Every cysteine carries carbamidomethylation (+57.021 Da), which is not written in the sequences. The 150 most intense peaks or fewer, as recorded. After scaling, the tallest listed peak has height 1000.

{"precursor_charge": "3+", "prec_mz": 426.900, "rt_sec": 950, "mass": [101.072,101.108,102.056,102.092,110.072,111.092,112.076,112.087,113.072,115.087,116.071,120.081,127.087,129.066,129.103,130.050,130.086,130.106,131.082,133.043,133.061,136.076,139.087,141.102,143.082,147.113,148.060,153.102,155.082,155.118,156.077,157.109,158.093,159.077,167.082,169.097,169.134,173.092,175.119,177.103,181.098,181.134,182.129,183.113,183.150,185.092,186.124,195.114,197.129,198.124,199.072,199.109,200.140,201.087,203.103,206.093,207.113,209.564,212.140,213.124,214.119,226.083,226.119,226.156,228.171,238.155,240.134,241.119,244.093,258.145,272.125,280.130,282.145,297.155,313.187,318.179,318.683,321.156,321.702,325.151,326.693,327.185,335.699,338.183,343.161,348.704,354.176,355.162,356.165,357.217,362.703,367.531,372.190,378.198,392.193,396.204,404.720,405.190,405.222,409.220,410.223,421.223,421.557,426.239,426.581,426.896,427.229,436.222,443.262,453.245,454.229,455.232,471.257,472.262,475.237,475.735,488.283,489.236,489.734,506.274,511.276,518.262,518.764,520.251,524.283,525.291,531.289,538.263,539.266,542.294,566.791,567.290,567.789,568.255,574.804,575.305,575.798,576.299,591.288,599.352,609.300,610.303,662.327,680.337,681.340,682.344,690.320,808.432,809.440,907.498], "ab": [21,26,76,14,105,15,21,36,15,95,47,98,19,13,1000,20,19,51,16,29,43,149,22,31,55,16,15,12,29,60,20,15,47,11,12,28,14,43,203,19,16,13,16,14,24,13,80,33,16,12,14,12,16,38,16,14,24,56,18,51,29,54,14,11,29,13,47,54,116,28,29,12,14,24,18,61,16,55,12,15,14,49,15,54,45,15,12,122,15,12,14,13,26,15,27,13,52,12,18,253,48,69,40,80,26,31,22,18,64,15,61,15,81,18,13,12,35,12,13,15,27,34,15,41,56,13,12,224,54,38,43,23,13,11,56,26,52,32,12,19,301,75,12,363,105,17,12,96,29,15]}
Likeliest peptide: KENVKAAEAYR (0.99)
Modifications: none | Elemental formula: C55H91N17O18 | Monoisotopic mass: 1277.6728 Da | Intensity explained: 58% | Bond coverage: 10 of 10 | Measured neutral mass: 1277.678 Da | Order not fixed by the main ion series: none
Peaks accounted for: 175.119: y(1), 338.183: y(2), 409.220: y(3), 538.263: y(4), 609.300: y(5), 680.337: y(6), 808.432: y(7), 404.720: y(7)++, 907.498: y(8), 511.276: y(9)++, 575.798: y(10)++, 258.145: b(2), 372.190: b(3), 471.257: b(4), 599.352: b(5), 335.699: b(6)++, 157.109: y(1)-H2O, 158.093: y(1)-NH3, 321.156: y(2)-NH3, 392.193: y(3)-NH3, 520.251: y(4)-H2O, 591.288: y(5)-H2O, 662.327: y(6)-H2O, 396.204: y(7)-NH3++, 566.791: y(10)-H2O++, 240.134: b(2)-H2O, 241.119: b(2)-NH3, 354.176: b(3)-H2O, 355.162: b(3)-NH3, 453.245: b(4)-H2O, 454.229: b(4)-NH3, 326.693: b(6)-H2O++, 327.185: b(6)-NH3++, 362.703: b(7)-NH3++, 101.108: a(1), 443.262: a(4), 421.223: precursor-NH3+++, 426.896: precursor+++, 115.087: internal AA-CO, 143.082: internal AA, 173.092: internal AE-CO, 186.124: internal NV-CO, 200.140: internal KA, 201.087: internal AE, 214.119: internal NV, 226.083: internal EN-H2O, 228.171: internal VK, 244.093: internal EN, 272.125: internal AAE, 325.151: internal ENV-H2O, 343.161: internal ENV, 102.056: immonium E, 112.087: immonium R-NH3, 136.076: immonium Y, 356.165: b(3)-NH3 M+1, 405.222: y(7)++ M+1, 410.223: y(3) M+1, 421.557: precursor-NH3+++ M+1, 427.229: precursor+++ M+1, 455.232: b(4)-NH3 M+1, 472.262: b(4) M+1, 539.266: y(4) M+1, 567.290: y(10)-H2O++ M+1, 567.789: y(10)-H2O++ M+2, 576.299: y(10)++ M+1, 610.303: y(5) M+1, 681.340: y(6) M+1, 682.344: y(6) M+2, 809.440: y(7) M+1

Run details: Biological source: Macrostomum lignano. Sample conditions: strain: DV1; material: tail tissue; extract: deglycosylated. Peptides were produced with Lys-N as the protease. Mass spectrometer: Q Exactive. Fragmentation method: HCD.